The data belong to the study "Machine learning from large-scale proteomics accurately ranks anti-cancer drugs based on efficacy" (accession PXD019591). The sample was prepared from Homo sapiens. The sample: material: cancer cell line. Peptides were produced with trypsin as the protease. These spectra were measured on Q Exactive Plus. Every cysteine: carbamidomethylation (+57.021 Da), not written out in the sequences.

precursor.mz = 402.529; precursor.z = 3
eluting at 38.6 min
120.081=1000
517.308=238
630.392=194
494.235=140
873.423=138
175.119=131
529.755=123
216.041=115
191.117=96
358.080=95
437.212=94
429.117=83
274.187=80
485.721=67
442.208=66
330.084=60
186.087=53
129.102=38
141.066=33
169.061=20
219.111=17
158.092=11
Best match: FANY[+79.9663]IDKVR (prob. 99%)
Chemical formula: C52H81N14O17P
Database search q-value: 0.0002
Protein's organism: Homo sapiens
Measured neutral mass: 1204.565 Da
Annotated peaks: F immonium = 120.081, y1-17 = 158.092, y1 = 175.119, int AN = 186.087, a2 = 191.117, Y(ph) immonium = 216.041, b2 = 219.111, y2 = 274.187, int NY[+79.9663]-28 = 330.084, int NY[+79.9663] = 358.080, int ANY[+79.9663] = 429.117, y6^2 = 437.212, y7-17^2 = 485.721, y7^2 = 494.235, y4 = 517.308, y8^2 = 529.755, y5 = 630.392, y6 = 873.423